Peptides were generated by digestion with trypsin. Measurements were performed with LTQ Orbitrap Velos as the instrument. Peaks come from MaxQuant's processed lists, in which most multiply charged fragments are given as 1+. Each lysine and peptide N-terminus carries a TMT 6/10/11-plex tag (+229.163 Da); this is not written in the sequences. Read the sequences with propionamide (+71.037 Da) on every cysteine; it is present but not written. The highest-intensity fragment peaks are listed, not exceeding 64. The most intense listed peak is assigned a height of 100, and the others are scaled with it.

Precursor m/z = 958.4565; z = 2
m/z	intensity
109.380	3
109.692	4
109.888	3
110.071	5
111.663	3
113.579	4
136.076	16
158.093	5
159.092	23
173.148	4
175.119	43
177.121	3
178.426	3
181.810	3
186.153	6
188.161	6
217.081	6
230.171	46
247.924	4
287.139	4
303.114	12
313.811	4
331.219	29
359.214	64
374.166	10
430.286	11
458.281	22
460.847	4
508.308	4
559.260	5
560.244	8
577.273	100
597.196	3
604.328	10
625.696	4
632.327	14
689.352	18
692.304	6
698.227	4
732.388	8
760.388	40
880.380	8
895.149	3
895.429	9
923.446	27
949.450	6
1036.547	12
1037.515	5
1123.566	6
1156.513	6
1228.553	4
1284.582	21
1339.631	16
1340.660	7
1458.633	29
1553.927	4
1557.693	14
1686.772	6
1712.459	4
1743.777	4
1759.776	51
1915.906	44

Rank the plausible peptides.
EVCGAYLSTDWSER (almost certain)

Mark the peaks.
y4 (577.273); b1 (359.214); intact tag (230.171); precursor (1915.906); y1 (175.119); b5 (760.388); y12 (1458.633); a1 (331.219); b6 (923.446); W immonium (159.092); b2 (458.281); y11 (1284.582); b4 (689.352); b10 (1339.631); Y immonium (136.076); b3 (632.327); y13 (1557.693); int CGA (303.114); a2 (430.286); a3 (604.328); y3-NH3 (374.166); a5 (732.388); y7 (880.380); y4-NH3 (560.244); y5 (692.304); precursor-H2O++ (949.450); int TD (217.081); b8 (1123.566); y1-NH3 (158.093); y4-H2O (559.260); y2-NH3 (287.139)

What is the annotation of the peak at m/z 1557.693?
The signal at m/z 1557.693 corresponds to y13, namely the last 13 residues (VCGAYLSTDWSER), charge 1+.

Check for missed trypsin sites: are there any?
No missed sites.